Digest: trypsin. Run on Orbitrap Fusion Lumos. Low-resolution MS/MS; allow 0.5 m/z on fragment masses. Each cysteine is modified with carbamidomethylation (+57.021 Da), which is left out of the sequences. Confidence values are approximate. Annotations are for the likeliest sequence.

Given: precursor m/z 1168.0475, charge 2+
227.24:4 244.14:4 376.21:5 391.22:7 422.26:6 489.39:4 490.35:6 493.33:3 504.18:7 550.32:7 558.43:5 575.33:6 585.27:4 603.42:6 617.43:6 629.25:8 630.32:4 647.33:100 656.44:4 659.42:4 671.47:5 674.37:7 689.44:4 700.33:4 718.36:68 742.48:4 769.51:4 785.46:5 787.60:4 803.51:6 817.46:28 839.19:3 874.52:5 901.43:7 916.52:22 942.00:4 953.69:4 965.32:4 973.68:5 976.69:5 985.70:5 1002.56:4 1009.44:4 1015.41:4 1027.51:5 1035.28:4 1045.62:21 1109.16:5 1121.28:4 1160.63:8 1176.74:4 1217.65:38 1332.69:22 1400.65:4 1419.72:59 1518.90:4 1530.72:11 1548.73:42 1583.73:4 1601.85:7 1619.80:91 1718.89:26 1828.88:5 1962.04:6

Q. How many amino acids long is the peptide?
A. It has 22 residues.

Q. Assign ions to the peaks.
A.
ion	m/z
b2	227.24
y3	422.26
b4	489.39
y4	493.33
y5	550.32
b5	617.43
y6	647.33
y7-H2O	700.33
y7	718.36
b7-H2O	769.51
b7	787.60
y8	817.46
y9 or b8	916.52
b9-H2O	985.70
y10-H2O	1027.51
y10	1045.62
y11	1160.63
y12	1217.65
y13	1332.69
y14	1419.72
b14	1518.90
y15-H2O	1530.72
y15	1548.73
y16-H2O	1601.85
y16	1619.80
y17	1718.89
y18-H2O	1828.88
y19	1962.04

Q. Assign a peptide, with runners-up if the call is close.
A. ILFDQVAESDGDEVVAPGASCR
Conf.: 99%